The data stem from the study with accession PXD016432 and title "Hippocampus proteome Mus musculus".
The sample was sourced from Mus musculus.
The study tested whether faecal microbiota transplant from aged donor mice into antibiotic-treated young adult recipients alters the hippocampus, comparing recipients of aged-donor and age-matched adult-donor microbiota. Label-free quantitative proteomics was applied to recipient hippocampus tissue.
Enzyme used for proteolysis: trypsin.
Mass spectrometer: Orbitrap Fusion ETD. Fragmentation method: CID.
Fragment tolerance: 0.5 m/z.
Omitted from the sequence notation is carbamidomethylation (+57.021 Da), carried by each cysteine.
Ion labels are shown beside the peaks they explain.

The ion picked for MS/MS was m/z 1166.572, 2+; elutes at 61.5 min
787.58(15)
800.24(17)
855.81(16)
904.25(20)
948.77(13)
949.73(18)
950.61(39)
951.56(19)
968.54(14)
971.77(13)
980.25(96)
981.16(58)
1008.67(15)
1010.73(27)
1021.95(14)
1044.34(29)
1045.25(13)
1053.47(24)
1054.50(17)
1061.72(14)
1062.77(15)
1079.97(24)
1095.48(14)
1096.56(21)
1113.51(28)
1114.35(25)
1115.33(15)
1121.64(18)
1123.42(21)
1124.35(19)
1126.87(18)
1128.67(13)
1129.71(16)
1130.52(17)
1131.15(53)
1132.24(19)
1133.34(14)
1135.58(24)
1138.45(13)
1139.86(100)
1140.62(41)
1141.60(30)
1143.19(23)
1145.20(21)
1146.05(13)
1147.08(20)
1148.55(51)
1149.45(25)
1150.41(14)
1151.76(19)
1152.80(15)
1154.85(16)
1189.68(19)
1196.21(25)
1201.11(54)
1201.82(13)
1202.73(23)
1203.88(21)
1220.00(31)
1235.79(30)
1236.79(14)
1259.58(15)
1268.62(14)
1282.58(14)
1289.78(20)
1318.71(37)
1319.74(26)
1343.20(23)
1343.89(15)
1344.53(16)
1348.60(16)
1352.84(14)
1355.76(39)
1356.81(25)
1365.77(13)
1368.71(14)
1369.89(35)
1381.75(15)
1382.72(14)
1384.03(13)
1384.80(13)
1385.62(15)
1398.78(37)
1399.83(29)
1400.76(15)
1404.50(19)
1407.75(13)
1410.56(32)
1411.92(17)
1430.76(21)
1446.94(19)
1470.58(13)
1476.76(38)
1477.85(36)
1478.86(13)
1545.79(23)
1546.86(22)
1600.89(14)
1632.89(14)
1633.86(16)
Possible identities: no confident match
Neutral mass: 2331.129 Da